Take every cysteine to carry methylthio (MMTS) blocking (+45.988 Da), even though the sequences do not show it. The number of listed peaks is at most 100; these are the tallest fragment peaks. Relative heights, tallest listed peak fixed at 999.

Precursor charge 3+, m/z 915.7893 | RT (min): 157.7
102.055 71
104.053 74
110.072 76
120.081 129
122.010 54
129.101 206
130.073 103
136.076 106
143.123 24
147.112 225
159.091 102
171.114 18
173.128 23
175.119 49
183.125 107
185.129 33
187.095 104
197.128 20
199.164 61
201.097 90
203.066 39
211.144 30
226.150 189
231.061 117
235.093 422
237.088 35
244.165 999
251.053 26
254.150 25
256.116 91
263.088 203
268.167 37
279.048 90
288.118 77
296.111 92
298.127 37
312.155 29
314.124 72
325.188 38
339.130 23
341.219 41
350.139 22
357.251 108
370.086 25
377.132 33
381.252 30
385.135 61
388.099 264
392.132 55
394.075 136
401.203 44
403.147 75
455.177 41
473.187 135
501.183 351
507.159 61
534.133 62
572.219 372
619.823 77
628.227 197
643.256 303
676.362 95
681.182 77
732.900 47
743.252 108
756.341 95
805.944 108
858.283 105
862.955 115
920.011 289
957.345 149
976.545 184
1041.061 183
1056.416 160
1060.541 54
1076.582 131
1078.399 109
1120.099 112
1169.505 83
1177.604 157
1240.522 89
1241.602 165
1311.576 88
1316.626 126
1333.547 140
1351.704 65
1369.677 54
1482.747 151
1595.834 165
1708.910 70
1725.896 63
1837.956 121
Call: ICEDSAEILDSDVLDRPLNIMIPK 99%
Theoretical neutral mass: 2744.3435 Da; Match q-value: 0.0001; Protein: Transportin-1 (TNPO1, A0A8V0YCW3); Protein's organism: Gallus gallus; Neutral mass: 2744.346 Da
Peak annotations: imm. E 102.06; imm. M 104.05; y(1)-H2O 129.10; y(1) 147.11; a(2) 235.09; y(2) 244.17; b(2) 263.09; internal SAE 288.12; internal PLN 325.19; internal LNI 341.22; y(3) 357.25; b(3) 392.13; internal CED 394.08; internal SAEI 401.20; internal EDSA 403.15; b(4) 507.16; y(14)²⁺ 805.94; y(16)²⁺ 920.01; y(17)²⁺ 976.55; y(18)²⁺ 1041.06; y(19)²⁺ 1076.58; y(20)²⁺ 1120.10; y(21)²⁺ 1177.60; y(23)²⁺ 1316.63; y(15)-NH3 1708.91; y(15) 1725.90

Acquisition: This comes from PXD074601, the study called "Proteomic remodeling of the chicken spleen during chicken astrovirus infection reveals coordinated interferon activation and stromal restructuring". organism=Gallus gallus. Sample conditions: strain: specific-pathogen-free White Leghorn; material: spleen; time: 4 days post-infection. Peptides were generated by digestion with trypsin. The instrument used was Q Exactive.